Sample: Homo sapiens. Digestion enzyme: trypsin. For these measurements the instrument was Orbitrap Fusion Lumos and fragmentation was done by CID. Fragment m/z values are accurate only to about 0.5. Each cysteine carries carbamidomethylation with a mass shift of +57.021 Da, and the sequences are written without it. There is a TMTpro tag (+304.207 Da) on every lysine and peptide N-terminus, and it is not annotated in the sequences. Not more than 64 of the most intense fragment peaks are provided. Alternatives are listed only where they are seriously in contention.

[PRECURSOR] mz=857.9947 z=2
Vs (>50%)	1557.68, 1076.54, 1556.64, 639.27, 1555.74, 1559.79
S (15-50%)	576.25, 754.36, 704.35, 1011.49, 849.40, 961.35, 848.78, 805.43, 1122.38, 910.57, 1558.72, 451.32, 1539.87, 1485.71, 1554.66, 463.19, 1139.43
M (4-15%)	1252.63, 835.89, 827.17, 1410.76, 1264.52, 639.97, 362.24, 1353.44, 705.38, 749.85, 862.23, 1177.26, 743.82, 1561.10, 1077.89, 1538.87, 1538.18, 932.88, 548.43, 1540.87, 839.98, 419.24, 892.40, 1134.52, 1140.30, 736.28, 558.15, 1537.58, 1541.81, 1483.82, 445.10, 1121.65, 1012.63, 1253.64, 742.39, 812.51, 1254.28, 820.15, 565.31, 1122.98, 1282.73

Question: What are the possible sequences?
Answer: GTIQTGVDTSK
Match confidence: 99%

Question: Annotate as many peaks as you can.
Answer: 362.24: b1, 445.10: b2-18, 451.32: y1, 463.19: b2, 548.43: a3, 558.15: b3-18, 576.25: b3, 639.27: y3, 704.35: b4, 705.38: b4+i, 736.28: y4-18, 754.36: y4, 805.43: b5, 849.40: parent-18^2, 892.40: y6-18, 910.57: y6, 961.35: b7, 1011.49: y7, 1012.63: y7+i, 1076.54: b8, 1121.65: y8-18, 1139.43: y8, 1140.30: y8+i, 1252.63: y9, 1253.64: y9+i, 1264.52: b10

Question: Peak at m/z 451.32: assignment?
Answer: Peak m/z 451.32 -> y1: the last residue (K), charge 1+.

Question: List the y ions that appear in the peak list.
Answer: y1, y3, y4, y6, y7, y8 and y9.

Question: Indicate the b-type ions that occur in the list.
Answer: b1, b2, b3, b4, b5, b7, b8 and b10.

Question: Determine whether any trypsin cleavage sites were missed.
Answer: No missed cleavages.